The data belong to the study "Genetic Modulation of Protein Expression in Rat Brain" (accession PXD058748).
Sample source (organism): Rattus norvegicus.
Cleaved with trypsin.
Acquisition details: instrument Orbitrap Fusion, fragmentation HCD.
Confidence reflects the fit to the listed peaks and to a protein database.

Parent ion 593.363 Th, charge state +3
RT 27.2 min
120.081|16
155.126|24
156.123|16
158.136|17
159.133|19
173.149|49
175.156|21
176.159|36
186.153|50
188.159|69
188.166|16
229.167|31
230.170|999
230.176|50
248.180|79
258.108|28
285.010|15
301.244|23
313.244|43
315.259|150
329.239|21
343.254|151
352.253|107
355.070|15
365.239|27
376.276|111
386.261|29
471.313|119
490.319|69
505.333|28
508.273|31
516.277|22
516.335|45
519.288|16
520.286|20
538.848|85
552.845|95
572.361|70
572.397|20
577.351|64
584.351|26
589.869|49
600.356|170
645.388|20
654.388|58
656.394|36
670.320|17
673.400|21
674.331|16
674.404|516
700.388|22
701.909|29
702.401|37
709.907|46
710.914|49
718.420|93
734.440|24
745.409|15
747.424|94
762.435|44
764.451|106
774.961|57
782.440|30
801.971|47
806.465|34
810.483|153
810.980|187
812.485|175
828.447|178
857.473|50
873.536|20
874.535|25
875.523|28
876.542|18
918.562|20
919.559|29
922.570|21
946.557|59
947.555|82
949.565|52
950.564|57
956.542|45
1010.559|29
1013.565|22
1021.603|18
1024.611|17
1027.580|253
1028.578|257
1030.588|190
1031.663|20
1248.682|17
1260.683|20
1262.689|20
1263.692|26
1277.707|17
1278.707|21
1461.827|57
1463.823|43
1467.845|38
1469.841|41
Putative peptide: (+229.16)-IQEFK(+229.16)PSNK(+229.16)
P(correct): 0.99
Mods: a TMT 6/10/11-plex tag on the N-terminus, a TMT 6/10/11-plex tag on K5 and a TMT 6/10/11-plex tag on K9; Chemical formula: C73[13C]12H139N16[15N]3O21; Theoretical neutral mass: 1777.0707 Da; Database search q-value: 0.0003; From protein: Ubiquitin-like modifier activating enzyme 6 (Uba6, A0ABK0LTY5); Taxon: Rattus norvegicus; Observed mass: 1777.067 Da
Peak identities: immonium F 120.081 | whole tag 230.170 | a1 315.259 | b1 343.254 | y1 376.276 | b2 471.313 | y2 490.319 | y5(2+) 516.335 | b5(2+) 552.845 | a3 572.361 | y3 577.351 | y6(2+) 589.869 | b3 600.356 | y7-H2O(2+) 645.388 | y7(2+) 654.388 | y4-H2O 656.394 | y4 674.404 | b8(2+) 701.909 | y8-NH3(2+) 709.907 | y8(2+) 718.420 | b4 747.424 | QEFK(+229.16) internal 762.435 | y5 1031.663